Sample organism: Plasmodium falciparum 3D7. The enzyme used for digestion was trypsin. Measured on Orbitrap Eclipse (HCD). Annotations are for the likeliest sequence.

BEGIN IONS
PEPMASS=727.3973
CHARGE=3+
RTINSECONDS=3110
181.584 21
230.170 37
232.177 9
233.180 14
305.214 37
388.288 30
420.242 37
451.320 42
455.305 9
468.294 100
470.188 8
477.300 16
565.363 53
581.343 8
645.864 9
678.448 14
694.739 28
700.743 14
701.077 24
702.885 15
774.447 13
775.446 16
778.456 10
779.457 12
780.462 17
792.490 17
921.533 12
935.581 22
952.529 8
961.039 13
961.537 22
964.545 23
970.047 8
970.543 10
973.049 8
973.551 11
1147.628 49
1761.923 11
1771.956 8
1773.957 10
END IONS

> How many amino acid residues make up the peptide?
Its length is 10 residues.

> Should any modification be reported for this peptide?
Yes, a TMTpro tag on the N-terminus, a TMTpro tag on K2, phosphorylation on T3 and a TMTpro tag on K10.

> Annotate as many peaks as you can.
451.320: y1 | 565.363: y2 | 678.448: y3 | 792.490: y4 | 921.533: y5 | 1147.628: y7 | 420.242: b1 | 935.581: b3-H3PO4 | 468.294: b3-H3PO4 2+ | 581.343: b5-H3PO4 2+ | 645.864: b6-H3PO4 2+ | 702.885: b7-H3PO4 2+ | 694.739: prec-H3PO4 3+ | 470.188: PEEN internal | 305.214: cleaved tag

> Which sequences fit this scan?
[TMTpro]-DK[TMTpro]T[Phospho]PEENINK[TMTpro] (confident, 99%)

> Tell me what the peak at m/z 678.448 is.
m/z 678.448 is y3: the last 3 residues (INK), charge 1+.